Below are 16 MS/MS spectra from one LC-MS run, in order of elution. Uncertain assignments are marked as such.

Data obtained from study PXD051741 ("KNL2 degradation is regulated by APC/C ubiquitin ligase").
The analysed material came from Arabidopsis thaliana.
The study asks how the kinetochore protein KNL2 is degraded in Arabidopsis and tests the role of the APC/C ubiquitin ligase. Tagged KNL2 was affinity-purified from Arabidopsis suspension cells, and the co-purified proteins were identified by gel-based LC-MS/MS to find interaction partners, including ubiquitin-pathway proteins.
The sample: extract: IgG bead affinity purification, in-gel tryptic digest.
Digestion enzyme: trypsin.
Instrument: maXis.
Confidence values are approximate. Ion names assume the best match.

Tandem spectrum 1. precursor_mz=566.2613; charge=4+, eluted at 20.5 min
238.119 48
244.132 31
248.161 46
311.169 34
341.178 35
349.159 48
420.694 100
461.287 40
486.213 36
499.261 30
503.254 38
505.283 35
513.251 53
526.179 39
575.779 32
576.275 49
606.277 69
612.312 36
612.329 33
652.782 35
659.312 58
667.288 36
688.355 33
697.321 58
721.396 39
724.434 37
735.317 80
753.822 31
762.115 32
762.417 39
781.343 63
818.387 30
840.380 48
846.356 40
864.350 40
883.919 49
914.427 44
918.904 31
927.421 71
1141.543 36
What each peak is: y2 248.161; y5 606.277; b6 612.329; y6 735.317; y7-H2O 846.356; y7 864.350
First choice: EKPSVAEGDKEVEEEDNETK (0.90)
Molecular formula: C92H148N24O42

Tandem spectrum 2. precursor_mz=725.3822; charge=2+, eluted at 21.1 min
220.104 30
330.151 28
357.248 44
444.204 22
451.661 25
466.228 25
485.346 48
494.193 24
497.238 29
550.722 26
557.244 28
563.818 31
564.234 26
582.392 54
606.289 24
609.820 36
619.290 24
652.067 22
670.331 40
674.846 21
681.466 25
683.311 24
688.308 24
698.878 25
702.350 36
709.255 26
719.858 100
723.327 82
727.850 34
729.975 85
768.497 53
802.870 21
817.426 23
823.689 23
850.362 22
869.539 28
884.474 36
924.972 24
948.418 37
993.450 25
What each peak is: y3 357.248; y4 485.346; y5 582.392; y6 681.466; y7 768.497; b9-H2O 850.362; y8 869.539
First choice: ASTSSM[Oxidation]TSVPKPLK (0.90)
Molecular formula: C61H108N16O22S

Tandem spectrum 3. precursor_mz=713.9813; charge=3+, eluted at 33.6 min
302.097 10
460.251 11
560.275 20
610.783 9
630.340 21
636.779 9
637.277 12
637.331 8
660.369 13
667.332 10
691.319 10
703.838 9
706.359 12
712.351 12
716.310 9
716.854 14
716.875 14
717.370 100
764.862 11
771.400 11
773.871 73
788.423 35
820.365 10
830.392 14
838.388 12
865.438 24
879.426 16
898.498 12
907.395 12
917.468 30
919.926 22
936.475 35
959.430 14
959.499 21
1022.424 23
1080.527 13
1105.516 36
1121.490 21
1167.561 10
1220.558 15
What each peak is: b3 302.097; y5 667.332; y13-H2O^2 764.862; y13^2 773.871; y14^2 838.388; y7 879.426; y15^2 919.926; y9 1105.516
First choice: DGEYEPSEKPEPDTDYIR (0.90)
Molecular formula: C92H134N22O37
Apparently also in the isolation window: VSASYEQSLVDAR (2+, m/z 712.85): y4 460.251; b6 637.277; y6 660.369; y7 788.423; y8 917.468; y9 1080.527; y10 1167.561

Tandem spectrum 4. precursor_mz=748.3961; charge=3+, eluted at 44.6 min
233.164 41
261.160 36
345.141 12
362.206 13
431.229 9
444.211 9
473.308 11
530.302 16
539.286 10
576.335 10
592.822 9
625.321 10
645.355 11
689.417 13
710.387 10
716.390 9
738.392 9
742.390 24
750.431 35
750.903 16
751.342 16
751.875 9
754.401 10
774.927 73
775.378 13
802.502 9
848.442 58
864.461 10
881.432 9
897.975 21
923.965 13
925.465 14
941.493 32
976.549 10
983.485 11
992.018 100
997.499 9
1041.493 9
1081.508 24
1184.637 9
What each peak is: a2 233.164; b2 261.160; b3 362.206; b4-H2O 431.229; y4 473.308; b5-H2O 530.302; y11^2 592.822; b12-H2O^2 625.321; y6 645.355; y7 716.390; prec-H2O^3 742.390; y14^2 754.401; y16^2 848.442; y17^2 897.975; y18^2 941.493; y9 976.549; b19-H2O^2 983.485; y19^2 992.018; y11 1184.637
First choice: FLTSVSTSVHHALFAGDNVIK (0.99)
Molecular formula: C102H159N27O30

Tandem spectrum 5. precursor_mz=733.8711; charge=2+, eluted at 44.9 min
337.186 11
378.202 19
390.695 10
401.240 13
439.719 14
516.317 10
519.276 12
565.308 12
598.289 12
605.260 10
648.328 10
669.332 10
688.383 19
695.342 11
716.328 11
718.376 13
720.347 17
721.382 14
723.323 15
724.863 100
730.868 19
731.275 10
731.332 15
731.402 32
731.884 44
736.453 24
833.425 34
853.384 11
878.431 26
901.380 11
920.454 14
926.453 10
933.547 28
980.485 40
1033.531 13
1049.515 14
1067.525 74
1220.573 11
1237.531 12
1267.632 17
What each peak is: y6 720.347; prec-H2O^2 724.863; y7 833.425; y8 980.485; y9-H2O 1049.515; y9 1067.525; y11 1267.632
First choice: QATVSFLDSEELK (0.90)
Molecular formula: C64H103N15O24

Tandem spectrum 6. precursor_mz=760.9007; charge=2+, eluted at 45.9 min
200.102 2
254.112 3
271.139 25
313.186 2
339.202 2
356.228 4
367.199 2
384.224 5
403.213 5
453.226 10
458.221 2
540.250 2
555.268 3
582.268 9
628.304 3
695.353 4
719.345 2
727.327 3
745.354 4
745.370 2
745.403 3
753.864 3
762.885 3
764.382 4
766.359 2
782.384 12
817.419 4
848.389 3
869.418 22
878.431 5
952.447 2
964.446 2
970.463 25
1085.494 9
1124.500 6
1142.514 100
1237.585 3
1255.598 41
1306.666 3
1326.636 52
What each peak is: b4 403.213; y13-H2O^2 695.353; y7 817.419; y12 1306.666
First choice: ITTSSTLDLSVPMR (0.60)

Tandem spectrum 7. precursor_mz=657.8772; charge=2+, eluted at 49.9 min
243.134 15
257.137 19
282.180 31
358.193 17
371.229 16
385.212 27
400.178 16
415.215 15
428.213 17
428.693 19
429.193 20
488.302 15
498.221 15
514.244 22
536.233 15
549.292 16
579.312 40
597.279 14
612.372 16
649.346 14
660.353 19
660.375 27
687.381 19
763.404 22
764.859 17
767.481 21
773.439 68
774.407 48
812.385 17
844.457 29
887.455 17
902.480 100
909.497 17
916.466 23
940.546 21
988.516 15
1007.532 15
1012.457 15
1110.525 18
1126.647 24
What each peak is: b3-H2O 282.180; y3-H2O 371.229; y4 488.302; y7 773.439; y8 902.480
First choice: VSLLEGEVVELK (0.90)
Molecular formula: C59H103N13O20

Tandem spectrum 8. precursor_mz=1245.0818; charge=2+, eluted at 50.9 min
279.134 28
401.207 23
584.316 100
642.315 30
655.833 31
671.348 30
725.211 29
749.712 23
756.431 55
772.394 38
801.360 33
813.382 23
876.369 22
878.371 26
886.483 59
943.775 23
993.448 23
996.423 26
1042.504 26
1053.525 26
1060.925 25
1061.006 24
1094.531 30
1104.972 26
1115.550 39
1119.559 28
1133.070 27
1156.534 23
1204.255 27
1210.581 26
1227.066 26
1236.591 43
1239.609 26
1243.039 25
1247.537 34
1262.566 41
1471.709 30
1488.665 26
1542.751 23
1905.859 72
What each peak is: y6 584.316; y7 671.348; y8 772.394; b8 876.369; y14 1471.709; y15 1542.751; b18 1905.859
First choice: IEENTAAM[Oxidation]AAADDWVLTSPPAGSR (0.90)
Molecular formula: C105H165N29O39S

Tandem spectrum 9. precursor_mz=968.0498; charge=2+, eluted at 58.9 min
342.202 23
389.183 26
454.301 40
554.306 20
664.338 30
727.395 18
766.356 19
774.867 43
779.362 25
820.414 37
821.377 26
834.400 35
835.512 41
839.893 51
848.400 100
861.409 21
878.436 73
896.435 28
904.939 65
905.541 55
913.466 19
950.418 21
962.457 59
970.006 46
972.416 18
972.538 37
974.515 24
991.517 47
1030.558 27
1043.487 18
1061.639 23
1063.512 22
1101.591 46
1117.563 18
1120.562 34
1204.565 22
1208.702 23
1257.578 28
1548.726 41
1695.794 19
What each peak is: b3 342.202; y4 454.301; b7 727.395; y9 905.541; b9-H2O 913.466; b10 1030.558; y11 1061.639; b11 1101.591; y12 1208.702
First choice: VELVGTQFGVAPPSVPLPK (0.90)
Molecular formula: C91H147N21O25

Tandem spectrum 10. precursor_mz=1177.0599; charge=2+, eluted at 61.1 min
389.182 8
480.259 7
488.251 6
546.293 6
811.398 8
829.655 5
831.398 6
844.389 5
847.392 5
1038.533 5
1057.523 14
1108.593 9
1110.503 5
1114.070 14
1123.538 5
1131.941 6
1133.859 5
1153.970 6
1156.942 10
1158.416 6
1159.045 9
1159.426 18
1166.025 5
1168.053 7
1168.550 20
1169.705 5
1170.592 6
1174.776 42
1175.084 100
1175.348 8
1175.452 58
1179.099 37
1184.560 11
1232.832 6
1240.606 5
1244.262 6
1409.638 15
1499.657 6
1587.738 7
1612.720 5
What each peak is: y3 480.259; b5 546.293; b8-H2O 831.398; prec-H2O^2 1168.053; prec-NH3^2 1168.550; y9 1170.592; b14 1587.738
First choice: TAM[Oxidation]LISSEGNYYLQASQFWK (0.60)

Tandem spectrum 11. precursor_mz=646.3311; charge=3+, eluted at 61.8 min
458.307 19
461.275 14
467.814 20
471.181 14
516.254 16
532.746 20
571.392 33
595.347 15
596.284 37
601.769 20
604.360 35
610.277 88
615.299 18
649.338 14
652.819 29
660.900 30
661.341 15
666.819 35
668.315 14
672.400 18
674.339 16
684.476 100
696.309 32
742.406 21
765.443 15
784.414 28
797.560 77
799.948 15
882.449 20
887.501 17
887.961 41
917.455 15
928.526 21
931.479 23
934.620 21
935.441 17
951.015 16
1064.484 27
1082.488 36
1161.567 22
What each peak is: b4 461.275; y12^2 674.339; y7 784.414; y8 931.479; y10 1161.567
First choice: YALLESVETFSGLGWHK (0.90)
Molecular formula: C91H133N21O26

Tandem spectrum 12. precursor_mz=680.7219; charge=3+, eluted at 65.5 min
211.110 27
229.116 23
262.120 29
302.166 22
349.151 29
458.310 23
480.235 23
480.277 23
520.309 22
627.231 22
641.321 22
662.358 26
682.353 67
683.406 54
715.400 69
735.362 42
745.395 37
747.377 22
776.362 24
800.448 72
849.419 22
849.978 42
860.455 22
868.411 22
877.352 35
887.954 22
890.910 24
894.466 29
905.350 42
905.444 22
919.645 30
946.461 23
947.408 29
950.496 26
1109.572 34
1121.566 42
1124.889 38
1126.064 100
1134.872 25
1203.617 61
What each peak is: b2-H2O 211.110; b2 229.116; y8-NH3^2 480.235; b5-H2O 480.277; y13^2 715.400; y6 735.362; y15^2 800.448; y16^2 849.978; y11 1203.617
First choice: EVLVGLLLGGLQIESDKEK (0.90)
Molecular formula: C91H158N22O30

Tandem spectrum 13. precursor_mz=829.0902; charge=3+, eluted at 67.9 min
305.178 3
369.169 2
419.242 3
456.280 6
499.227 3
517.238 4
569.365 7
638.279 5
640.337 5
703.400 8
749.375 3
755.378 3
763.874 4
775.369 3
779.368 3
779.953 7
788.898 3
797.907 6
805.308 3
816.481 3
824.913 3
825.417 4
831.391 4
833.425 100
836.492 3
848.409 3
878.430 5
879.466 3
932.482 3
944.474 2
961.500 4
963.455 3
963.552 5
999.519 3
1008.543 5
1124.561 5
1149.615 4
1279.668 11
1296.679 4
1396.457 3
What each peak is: y11^2 640.337; y11 1279.668
First choice: LSNYAASSVEALPNFLQVEAFSK (0.60)

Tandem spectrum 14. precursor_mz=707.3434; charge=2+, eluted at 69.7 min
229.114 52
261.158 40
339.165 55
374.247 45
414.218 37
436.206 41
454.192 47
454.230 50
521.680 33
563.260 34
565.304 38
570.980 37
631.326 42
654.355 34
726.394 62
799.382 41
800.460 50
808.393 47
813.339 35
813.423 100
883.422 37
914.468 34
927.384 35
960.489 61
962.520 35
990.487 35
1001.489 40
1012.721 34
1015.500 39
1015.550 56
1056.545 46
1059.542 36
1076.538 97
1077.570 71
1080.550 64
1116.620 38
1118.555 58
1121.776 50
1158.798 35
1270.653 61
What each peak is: b3 339.165; b4 454.192; y5 726.394; y6 813.423; y7 960.489
First choice: [Gln->pyro-Glu]-QNLDFSYLQFR (0.90)
Molecular formula: C66H92N16O19

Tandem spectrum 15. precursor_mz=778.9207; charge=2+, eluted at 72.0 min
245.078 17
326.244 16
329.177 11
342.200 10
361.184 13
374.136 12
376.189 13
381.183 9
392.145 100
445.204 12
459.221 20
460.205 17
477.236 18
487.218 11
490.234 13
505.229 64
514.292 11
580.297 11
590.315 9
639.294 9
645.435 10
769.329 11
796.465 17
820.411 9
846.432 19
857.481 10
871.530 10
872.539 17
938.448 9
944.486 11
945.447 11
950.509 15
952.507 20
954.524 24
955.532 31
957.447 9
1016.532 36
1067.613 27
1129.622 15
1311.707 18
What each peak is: b3 361.184; b4 490.234; y10-NH3^2 590.315; y6 796.465; y8 954.524; y9 1067.613
First choice: VFNELGTLEIFFK (0.90)
Molecular formula: C76H113N15O20

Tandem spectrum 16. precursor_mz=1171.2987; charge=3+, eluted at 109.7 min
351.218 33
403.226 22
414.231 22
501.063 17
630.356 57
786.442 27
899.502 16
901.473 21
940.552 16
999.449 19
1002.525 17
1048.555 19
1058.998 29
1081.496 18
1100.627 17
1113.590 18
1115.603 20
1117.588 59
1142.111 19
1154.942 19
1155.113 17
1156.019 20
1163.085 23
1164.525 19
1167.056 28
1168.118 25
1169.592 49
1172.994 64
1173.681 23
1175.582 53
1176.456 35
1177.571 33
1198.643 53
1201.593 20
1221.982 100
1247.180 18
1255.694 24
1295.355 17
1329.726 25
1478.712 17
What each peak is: y3 403.226; y5 630.356; y7 786.442; y8 901.473; y9 1002.525; y10 1115.603; y21^2 1142.111; y22^2 1198.643
First choice: GVLYVDEINLLDEGISNLLLNVLTDGVNIVER (0.90)
Molecular formula: C156H259N39O52